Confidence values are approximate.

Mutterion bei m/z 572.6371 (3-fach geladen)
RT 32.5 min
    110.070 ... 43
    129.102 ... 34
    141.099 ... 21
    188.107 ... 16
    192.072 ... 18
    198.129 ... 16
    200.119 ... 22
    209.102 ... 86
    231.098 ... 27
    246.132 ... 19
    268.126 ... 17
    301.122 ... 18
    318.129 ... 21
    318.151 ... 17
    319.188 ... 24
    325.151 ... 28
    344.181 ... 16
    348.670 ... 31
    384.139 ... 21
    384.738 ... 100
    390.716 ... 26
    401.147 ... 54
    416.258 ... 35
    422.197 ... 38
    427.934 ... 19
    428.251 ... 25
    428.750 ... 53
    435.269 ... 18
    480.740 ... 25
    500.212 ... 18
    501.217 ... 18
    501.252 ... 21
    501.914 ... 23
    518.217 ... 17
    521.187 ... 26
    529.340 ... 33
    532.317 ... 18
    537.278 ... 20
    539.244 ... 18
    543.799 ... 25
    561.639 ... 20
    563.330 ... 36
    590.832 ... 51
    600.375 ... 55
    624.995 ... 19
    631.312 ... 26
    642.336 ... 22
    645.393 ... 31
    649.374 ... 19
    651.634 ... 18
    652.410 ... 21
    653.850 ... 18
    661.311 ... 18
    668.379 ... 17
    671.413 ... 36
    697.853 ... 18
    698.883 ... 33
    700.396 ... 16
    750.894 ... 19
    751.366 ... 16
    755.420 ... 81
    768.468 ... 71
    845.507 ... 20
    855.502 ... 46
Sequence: EASMVITESPAALQLR [0.99]
Modified residues: none
Elemental formula: C73H126N20O25S
Monoisotopic mass: 1714.8924 Da
Error: -1.7 ppm
Share of listed intensity explained: 35%
Bond coverage: 9 of 15
Annotation:
416.258,y3
529.340,y4
600.375,y5
671.413,y6
768.468,y7
384.738,y7++
855.502,y8
428.251,y8++
649.374,y12++
518.217,b5
631.312,b6
200.119,y3-NH3++
590.832,y11-H2O++
401.147,b4-H2O
500.212,b5-H2O
318.129,int. TES
344.181,int. ITE

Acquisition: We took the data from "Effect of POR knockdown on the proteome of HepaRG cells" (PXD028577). organism=Homo sapiens. Conditions of this sample: strain: HepaRG; material: differentiated HepaRG cells; genotype: vector control. Protease for the digest: trypsin. Instrument of acquisition: 6550 iFunnel Q-TOF LC/MS.